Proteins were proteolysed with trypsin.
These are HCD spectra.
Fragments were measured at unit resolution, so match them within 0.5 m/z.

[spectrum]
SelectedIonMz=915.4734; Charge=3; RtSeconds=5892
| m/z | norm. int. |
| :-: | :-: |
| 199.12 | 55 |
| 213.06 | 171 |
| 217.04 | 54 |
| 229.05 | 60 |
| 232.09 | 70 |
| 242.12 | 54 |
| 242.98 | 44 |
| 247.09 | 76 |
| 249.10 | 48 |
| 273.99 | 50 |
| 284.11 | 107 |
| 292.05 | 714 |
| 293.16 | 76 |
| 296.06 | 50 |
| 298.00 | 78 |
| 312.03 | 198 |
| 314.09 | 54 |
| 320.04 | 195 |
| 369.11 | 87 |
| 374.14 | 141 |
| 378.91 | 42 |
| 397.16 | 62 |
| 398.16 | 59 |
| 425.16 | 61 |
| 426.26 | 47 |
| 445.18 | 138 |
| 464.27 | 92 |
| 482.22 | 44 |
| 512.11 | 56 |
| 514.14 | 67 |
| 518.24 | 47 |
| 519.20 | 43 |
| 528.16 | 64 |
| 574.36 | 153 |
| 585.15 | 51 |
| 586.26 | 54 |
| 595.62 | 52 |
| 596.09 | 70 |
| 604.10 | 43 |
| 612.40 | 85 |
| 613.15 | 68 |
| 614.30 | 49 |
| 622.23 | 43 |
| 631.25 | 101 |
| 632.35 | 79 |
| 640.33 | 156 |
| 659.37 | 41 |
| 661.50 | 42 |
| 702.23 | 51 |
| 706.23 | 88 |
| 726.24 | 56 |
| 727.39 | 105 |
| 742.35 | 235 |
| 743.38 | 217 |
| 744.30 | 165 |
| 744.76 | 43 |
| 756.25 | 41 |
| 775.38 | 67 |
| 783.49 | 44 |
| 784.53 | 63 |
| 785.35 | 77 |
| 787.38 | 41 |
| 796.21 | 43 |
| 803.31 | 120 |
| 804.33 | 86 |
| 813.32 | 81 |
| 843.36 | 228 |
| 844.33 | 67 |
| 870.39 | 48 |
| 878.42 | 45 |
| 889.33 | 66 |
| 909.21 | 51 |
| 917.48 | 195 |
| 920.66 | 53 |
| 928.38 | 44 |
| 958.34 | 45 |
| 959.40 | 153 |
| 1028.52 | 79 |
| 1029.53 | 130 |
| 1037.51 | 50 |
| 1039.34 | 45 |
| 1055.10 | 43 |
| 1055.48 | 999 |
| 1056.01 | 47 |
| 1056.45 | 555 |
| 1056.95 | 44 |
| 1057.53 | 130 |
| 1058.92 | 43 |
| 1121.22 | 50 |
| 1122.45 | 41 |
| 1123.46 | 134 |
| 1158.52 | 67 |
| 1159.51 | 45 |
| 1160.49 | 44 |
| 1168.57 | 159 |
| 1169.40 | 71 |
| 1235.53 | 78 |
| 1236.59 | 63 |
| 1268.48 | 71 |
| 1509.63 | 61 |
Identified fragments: y4+ (374.14) | y5+ (445.18) | y6+ (574.36) | y8+ (742.35) | y9+ (843.36) | y10+ (958.34) | y11+ (1055.48) | y12+ (1168.57) | b2+ (320.04) | b5+ (631.25) | b9+ (959.40) | b11+ (1235.53) | y2-H2O+ (242.12) | y11-H2O+ (1037.51) | b4-H2O+ (514.14) | b7-H2O+ (813.32) | b8-H2O+ (870.39) | a2+ (292.05) | y9+ isotope (844.33) | y12+ isotope (1169.40) | b11+ isotope (1236.59)
Candidate sequences: {"[Carbamidomethyl]-DFPDVLSGAYIIEVIPDTPAEAGGLK": "outside chance, 30%", "D[Carbamidomethyl]FPDVLSGAYIIEVIPDTPAEAGGLK": "outside chance, 25%", "[Carbamidomethyl]-DFPDVISGAYIIEVIPDTPAEAGGLK": "outside chance, 5%"}
Measured neutral mass: 2743.398 Da